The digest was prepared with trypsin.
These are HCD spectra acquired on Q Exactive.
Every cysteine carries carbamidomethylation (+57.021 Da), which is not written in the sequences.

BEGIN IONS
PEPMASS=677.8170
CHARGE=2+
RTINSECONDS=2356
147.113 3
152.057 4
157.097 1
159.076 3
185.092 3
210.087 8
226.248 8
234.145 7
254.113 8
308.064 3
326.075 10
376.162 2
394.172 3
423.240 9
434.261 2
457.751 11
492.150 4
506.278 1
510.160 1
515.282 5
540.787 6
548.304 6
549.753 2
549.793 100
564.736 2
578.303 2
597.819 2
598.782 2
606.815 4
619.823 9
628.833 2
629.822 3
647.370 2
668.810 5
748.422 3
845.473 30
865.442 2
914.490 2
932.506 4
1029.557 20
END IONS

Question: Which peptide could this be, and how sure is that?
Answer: GTS[Phospho]PSPTVNSLSK (0.99)

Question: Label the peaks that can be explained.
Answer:
ion	m/z
y(1)	147.113
PS-CO internal	157.097
b(2)	159.076
PS internal	185.092
y(2)	234.145
b(3)-H2O	308.064
b(3)	326.075
y(8)++	423.240
y(4)	434.261
y(9)-H2O++	457.751
b(5)-H2O	492.150
y(10)-H2O++	506.278
b(5)	510.160
y(10)++	515.282
y(5)	548.304
y(11)-H3PO4++	549.793
y(11)++	598.782
parent-H3PO4++	628.833
y(6)	647.370
parent-H2O++	668.810
y(7)	748.422
y(8)	845.473
y(9)-H2O	914.490
y(9)	932.506
y(10)	1029.557

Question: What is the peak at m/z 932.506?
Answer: m/z 932.506 represents y(9), namely the last 9 residues (SPTVNSLSK), charge 1+.

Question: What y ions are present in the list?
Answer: y1, y2, y4, y5, y6, y7, y8, y9, y10 and y11.

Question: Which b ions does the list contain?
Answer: b2, b3 and b5.

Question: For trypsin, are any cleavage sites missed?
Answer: Count: 0.